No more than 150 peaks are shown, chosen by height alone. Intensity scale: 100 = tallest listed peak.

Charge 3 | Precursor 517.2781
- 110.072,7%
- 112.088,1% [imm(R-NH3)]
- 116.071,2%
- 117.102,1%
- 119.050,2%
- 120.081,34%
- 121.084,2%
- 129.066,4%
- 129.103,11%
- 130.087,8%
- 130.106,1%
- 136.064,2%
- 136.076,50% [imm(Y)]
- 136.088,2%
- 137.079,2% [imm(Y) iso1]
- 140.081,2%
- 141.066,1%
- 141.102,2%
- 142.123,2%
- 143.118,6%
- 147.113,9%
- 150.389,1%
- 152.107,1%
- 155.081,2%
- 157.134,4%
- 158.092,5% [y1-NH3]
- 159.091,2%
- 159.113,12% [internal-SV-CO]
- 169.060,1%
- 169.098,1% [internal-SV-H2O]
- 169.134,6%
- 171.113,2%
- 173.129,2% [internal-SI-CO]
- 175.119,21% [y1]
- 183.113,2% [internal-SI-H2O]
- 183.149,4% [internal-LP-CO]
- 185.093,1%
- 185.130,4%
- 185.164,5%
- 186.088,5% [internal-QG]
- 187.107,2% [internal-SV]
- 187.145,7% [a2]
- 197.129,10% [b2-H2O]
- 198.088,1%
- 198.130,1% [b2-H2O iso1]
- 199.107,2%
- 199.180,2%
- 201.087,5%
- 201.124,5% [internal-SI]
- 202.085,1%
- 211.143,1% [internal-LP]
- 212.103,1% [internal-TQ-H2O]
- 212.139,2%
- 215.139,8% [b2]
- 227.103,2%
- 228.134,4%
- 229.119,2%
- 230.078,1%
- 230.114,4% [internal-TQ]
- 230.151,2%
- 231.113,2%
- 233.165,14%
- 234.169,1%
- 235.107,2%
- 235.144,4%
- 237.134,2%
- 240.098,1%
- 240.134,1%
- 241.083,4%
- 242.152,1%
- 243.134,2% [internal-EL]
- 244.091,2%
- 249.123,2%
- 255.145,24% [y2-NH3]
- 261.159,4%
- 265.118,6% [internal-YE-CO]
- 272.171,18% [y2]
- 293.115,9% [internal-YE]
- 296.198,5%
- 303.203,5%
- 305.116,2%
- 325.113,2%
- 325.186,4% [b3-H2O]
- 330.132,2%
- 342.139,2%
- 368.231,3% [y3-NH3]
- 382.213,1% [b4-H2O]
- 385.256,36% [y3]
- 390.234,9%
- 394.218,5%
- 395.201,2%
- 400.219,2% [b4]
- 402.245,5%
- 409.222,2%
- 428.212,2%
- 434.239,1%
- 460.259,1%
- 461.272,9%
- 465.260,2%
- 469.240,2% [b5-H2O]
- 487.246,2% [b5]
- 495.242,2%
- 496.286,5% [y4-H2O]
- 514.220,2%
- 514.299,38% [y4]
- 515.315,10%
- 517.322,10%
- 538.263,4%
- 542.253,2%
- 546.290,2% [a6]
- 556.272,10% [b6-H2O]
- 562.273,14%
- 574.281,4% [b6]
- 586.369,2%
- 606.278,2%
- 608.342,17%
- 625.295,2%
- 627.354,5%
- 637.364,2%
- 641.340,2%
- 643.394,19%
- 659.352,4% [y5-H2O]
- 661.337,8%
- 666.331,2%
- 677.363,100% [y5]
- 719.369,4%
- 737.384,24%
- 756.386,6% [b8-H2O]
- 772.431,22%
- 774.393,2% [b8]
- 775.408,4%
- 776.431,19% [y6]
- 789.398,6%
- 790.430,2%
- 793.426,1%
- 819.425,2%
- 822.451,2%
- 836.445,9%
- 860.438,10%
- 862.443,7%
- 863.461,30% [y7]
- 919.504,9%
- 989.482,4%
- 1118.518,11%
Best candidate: LTQGSSISVYELPR - 99%
Modifications: none
Calculated mass: 1548.8148 Da
Share of listed intensity explained: 50%
Bond coverage: 11 of 13
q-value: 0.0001
Protein: Eukaryotic translation initiation factor 3 subunit B (PRT1, A0A2J8DTU9)
Organism: Verticillium dahliae

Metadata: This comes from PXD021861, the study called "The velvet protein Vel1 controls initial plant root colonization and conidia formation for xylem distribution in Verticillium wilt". Organism: Verticillium dahliae JR2. Sample conditions: strain: JR2; material: mycelium; medium: potato dextrose medium; time: 72 h growth; extract: GFP-Trap affinity pull-down. Enzymatic digestion was performed using trypsin. Source instrument: Q Exactive HF. The peak lists were processed by MaxQuant, which moves fragments of known charge to their 1+ m/z.